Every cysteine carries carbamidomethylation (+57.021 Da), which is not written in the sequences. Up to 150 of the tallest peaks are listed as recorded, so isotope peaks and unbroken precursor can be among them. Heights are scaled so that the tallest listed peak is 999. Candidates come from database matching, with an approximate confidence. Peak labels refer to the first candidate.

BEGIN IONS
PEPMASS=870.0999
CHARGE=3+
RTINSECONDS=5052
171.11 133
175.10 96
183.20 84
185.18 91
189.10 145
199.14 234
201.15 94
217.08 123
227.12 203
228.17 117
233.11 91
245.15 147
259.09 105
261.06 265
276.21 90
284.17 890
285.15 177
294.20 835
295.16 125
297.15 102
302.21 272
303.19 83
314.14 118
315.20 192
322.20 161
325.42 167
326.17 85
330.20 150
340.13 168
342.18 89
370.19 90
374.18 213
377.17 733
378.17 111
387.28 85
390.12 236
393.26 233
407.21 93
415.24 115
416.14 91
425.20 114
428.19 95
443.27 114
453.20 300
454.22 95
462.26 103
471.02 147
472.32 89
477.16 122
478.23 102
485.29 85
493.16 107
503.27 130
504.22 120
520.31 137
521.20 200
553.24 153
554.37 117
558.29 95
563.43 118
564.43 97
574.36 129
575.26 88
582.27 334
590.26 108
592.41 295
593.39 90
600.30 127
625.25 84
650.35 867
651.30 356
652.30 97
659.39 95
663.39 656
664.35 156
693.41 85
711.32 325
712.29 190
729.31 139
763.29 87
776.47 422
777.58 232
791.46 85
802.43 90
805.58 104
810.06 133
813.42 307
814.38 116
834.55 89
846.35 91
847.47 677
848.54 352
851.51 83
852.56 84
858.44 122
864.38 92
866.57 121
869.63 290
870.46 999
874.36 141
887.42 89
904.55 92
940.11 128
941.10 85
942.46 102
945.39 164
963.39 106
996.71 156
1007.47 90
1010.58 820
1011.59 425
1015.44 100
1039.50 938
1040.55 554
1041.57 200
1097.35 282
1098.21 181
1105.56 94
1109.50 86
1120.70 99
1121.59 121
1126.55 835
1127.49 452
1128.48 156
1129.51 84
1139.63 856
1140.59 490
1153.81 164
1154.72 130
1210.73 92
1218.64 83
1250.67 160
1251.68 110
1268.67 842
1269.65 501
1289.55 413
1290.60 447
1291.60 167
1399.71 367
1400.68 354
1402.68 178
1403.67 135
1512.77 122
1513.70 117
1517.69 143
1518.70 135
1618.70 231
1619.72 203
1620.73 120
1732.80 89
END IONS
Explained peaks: 171.11 b2-18; 175.10 y1; 189.10 b2; 284.17 b3-18; 294.20 y2-18; 302.21 b3; 415.24 b4; 553.24 y5; 600.30 b6-17; 650.35 y6; 651.30 y6 isotope; 776.47 b14-18^2+; 810.06 y14^2+; 813.42 y7; 814.38 y7 isotope; 864.38 precursor-18^3+; 866.57 y15^2+; 940.11 y16^2+; 942.46 y8; 996.71 y17^2+; 1039.50 y9; 1040.55 y9 isotope; 1097.35 y19^2+; 1105.56 b20^2+; 1126.55 y10; 1127.49 y10 isotope; 1210.73 y21^2+; 1289.55 y11; 1402.68 y12; 1403.67 y12 isotope; 1517.69 y13; 1518.70 y13 isotope; 1618.70 y14; 1619.72 y14 isotope
Sequence: STLIN(deam)SLFLTDLYSPEYPGPSHR [0.80]; or STLINSLFLTDLYSPEYPGPSHR selected as M+1 [0.05]
From protein: Septin-7 (SEPTIN7, Q16181)
Position in protein: 64-86
Measured neutral mass: 2607.278 Da

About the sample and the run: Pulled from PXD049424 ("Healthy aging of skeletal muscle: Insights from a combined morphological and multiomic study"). Organism: Homo sapiens. Protein digestion was performed with trypsin. For these measurements the instrument was Orbitrap Fusion Lumos and fragmentation was done by HCD. MS2 resolution: low (0.5 m/z tolerance).